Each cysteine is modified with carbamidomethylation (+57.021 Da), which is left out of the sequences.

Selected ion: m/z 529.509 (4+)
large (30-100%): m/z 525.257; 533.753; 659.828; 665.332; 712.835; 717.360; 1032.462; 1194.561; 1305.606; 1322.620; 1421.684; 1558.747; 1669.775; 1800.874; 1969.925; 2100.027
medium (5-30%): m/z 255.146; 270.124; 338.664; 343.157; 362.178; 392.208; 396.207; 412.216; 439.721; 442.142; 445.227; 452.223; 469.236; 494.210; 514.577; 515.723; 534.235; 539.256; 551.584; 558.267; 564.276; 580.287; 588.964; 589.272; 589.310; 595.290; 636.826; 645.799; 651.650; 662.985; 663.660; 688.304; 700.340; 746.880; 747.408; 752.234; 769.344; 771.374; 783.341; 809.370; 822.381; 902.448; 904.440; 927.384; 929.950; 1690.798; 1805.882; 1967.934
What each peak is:
y7^2+: 469.24
y8^2+: 533.75
y9: 1194.56
y10: 1322.62
y11: 1421.68
y12: 1558.75
y14: 1800.87
y15^3+: 662.99
b8^2+: 525.26
y2-NH3: 255.15
y9-NH3^2+: 589.27
y10-NH3: 1305.61
y12-NH3^2+: 771.37
y13-H2O: 1669.78
y15-NH3: 1969.93
b4-H2O: 539.26
b5-H2O^2+: 338.66
b7-NH3: 904.44
b7-H2O^2+: 452.22
Potential peptides:
* QWLEHVQQEDEHQRPR (confident, 99%)
Monoisotopic mass: 2114.0042 Da
Bonds covered: 8 of 15
Protein: Intersectin-1 (ITSN1, Q15811)
Protein's organism: Homo sapiens

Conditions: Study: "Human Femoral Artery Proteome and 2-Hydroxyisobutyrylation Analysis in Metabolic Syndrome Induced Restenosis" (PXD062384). Sample: Homo sapiens. The digesting enzyme was trypsin. The experiment used timsTOF Pro as its mass spectrometer. Charge deconvolution was applied to those fragments whose charge was readable.